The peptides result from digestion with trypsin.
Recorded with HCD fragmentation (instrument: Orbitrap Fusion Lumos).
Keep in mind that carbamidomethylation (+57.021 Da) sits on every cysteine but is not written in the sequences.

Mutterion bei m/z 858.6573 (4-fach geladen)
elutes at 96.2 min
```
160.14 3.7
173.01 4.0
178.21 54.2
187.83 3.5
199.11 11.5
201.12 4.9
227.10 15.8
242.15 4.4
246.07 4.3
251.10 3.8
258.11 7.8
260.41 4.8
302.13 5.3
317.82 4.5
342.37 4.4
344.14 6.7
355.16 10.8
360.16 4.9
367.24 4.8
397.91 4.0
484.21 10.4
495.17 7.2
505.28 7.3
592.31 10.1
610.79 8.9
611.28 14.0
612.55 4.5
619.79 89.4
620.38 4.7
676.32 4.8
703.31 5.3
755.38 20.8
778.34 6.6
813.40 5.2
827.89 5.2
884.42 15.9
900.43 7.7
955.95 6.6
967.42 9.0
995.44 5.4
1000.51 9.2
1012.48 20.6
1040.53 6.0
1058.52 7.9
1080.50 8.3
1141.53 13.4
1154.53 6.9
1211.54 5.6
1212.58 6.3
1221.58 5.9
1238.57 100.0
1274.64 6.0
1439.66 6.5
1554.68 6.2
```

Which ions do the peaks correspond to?
505.28 is y4; 592.31 is y5; 755.38 is y6; 884.42 is y7; 1012.48 is y8; 1141.53 is y9; 1238.57 is y10; 619.79 is y10++; 302.13 is b3; 967.42 is b7; 484.21 is b7++; 1080.50 is b8; 1211.54 is b9; 1439.66 is b11; 1554.68 is b12; 995.44 is y8-NH3; 610.79 is y10-H2O++; 611.28 is y10-NH3++; 199.11 is int(PE-CO); 227.10 is int(PE); 242.15 is int(QL); 251.10 is int(YS); 258.11 is int(EQ); 344.14 is int(DLD); 355.16 is int(PEQ); 495.17 is int(SDYE)

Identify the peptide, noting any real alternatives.
VSDYEMK[GG]LMDLDVEQLGIPEQEYSCVVK 0.99

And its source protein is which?
Proliferating cell nuclear antigen (PCNA, P12004), residues 111 to 138.

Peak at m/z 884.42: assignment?
m/z 884.42 = y7; the last 7 residues (EYSCVVK), charge 1+.

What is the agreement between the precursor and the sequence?
The calculated value is m/z 858.6568, and the resulting error is +0.5 ppm.

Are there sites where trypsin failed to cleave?
Zero missed sites.